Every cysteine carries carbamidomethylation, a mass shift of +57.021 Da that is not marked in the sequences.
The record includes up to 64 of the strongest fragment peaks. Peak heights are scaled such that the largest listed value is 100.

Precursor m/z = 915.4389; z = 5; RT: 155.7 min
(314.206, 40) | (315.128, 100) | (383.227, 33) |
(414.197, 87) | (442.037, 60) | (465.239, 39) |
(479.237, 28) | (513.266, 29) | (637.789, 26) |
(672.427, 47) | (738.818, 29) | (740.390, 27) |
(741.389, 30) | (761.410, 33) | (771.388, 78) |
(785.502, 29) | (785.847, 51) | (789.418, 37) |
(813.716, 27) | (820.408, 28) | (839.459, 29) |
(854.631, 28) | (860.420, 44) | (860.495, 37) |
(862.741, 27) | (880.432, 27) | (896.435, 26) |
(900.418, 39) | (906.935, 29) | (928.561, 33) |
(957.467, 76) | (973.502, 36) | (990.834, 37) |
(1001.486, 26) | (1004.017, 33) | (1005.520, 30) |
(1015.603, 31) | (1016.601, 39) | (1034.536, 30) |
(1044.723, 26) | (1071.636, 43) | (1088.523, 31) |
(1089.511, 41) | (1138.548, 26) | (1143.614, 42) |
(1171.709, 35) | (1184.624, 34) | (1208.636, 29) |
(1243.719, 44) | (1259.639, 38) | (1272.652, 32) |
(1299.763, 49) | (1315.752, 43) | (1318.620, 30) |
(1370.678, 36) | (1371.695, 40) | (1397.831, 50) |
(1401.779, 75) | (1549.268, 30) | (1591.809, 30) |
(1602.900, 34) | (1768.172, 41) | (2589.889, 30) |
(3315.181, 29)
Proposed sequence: RAAPFNNWMEGAMEDLQDMFIVHNIEEIQGLITAHEQFK (90%)
Elemental formula: C203H306N54O61S3
From protein: Actinin alpha 4 (ACTN4, A0A671W9K9)
Observed mass: 4572.158 Da
Stretches of unproven order: R1-N7, E10-G11, A12-M13, E14-L16, Q17-M19, I21-V22, H23-Q29, G30-L31, T33-K39
What each peak is: 860.420 (y7+) | 973.502 (y8+) | 1143.614 (y10+) | 1004.017 (y17++) | 740.390 (y19+++) | 789.418 (y20+++) | 1370.678 (y23++) | 1549.268 (y26++) | 771.388 (b7+) | 957.467 (b8+) | 479.237 (b8++) | 1088.523 (b9+) | 637.789 (b11++) | 738.818 (b13++)

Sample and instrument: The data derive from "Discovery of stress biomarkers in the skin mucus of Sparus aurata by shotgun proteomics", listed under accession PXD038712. The sample derives from Sparus aurata. Recorded for this sample: material: skin mucus; treatment: hypoxia. Digestion protease: trypsin. Spectra from Q Exactive.